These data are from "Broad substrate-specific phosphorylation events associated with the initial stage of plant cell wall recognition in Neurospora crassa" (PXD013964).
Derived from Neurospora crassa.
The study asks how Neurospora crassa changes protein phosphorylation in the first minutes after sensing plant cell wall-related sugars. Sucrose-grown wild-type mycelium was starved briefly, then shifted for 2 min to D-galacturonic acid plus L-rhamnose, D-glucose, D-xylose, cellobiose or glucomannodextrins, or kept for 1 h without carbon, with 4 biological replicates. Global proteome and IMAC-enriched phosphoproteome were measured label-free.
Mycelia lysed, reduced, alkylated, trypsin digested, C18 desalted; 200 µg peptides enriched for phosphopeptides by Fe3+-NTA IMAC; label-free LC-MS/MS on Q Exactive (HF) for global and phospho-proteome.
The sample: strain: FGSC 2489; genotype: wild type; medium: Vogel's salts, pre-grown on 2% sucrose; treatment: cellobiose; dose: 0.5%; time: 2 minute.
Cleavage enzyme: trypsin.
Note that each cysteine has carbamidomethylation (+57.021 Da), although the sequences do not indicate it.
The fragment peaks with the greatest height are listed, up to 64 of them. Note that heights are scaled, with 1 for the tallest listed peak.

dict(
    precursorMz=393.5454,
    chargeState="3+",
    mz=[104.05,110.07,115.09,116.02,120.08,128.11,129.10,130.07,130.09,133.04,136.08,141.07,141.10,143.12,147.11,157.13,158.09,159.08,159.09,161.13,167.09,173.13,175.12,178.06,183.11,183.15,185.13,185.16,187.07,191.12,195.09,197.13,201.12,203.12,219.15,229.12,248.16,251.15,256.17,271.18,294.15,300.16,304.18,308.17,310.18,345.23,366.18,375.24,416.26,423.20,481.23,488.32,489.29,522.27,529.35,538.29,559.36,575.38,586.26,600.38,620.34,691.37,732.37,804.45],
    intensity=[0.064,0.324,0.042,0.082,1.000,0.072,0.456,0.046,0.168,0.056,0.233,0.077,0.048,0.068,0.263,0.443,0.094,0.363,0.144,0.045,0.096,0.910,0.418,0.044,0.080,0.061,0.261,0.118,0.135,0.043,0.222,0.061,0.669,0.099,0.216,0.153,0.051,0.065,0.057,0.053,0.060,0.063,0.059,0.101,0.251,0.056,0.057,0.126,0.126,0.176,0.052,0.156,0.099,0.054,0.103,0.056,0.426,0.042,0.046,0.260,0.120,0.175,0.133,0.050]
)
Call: SLFVGHLDYK [high]
PTMs: none | Theoretical neutral mass: 1177.6132 Da | Mass error: +1.0 ppm | Bond coverage: 5 of 9 | Protein match: Nucleolar GTP-binding protein 1 (NCU05289, Q7S908) | Neutral mass: 1177.614 Da
What each peak is: 147.11 [y1], 310.18 [y2], 538.29 [y4], 732.37 [y6], 201.12 [b2], 129.10 [y1-H2O], 130.09 [y1-NH3], 183.11 [b2-H2O], 173.13 [a2], 294.15 [int VGH], 308.17 [int GHL], 366.18 [int HLD], 423.20 [int GHLD], 110.07 [imm H], 120.08 [imm F], 136.08 [imm Y]